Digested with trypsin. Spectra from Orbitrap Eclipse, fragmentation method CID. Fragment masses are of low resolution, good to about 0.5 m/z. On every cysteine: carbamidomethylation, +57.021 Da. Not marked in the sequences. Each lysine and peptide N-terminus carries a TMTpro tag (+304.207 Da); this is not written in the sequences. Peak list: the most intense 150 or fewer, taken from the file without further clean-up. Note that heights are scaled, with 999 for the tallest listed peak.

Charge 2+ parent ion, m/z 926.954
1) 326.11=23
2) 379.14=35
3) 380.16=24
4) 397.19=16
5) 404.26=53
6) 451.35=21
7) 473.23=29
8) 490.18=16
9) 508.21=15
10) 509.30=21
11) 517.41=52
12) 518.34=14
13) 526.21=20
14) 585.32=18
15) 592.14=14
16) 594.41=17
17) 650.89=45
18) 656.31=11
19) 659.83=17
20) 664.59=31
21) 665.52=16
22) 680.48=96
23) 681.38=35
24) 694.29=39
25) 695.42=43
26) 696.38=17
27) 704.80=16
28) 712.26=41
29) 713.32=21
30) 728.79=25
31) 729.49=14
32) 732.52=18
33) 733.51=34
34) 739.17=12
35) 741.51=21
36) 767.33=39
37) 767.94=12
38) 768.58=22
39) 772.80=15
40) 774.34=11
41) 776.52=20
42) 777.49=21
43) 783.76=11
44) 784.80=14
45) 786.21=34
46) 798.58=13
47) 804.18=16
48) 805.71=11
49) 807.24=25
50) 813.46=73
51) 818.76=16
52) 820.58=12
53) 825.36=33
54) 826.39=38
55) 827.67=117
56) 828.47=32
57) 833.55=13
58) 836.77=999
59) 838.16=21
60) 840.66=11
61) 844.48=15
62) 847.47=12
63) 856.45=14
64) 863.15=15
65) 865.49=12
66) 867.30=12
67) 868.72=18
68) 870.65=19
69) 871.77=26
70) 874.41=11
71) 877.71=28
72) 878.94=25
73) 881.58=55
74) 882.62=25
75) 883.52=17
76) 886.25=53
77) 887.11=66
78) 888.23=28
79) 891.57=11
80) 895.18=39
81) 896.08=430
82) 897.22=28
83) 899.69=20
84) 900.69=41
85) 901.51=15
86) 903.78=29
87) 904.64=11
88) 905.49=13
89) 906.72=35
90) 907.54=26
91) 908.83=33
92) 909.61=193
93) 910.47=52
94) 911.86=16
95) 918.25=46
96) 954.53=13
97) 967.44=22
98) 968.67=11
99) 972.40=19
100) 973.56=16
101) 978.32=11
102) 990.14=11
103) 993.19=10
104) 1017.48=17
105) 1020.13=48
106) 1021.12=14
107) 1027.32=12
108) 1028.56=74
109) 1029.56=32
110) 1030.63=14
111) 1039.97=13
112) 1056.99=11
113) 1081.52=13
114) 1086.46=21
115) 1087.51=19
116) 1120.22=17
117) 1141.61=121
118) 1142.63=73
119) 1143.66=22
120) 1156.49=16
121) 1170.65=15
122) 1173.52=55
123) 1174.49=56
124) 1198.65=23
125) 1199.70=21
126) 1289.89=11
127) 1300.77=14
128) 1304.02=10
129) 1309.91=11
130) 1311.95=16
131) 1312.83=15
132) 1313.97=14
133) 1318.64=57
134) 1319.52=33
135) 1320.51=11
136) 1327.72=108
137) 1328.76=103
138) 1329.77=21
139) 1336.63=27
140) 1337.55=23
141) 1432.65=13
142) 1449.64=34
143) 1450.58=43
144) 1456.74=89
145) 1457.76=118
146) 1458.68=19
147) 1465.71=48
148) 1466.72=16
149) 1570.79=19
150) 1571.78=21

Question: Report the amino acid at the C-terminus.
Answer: Tyrosine (Y)

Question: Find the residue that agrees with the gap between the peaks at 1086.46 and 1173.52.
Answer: Spacing 87.06 -> serine (S), residue mass 87.03.

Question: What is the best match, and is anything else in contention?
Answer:
  VLYSNM(+15.99)LGEENTY (confident, 99%)

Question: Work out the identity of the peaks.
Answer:
ion	m/z
b7	1141.61
b9	1327.72
b9+i	1328.76
b3	680.48
b10	1456.74
b6	1028.56
b7+i	1142.63
y11-H2O	1318.64
b5	881.58
y10	1173.52
b1	404.26
b2	517.41
y6	712.26
y6-H2O	694.29
y3-H2O	379.14
b3+i	681.38
y12	1449.64
y7	825.36
b6+i	1029.56
y11	1336.63
b5+i	882.62
y11+i	1337.55
b8	1198.65
y9	1086.46
y6+i	713.32
b8+i	1199.70
y4-NH3	509.30
b2+i	518.34

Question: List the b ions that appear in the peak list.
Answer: b1, b2, b3, b5, b6, b7, b8, b9 and b10.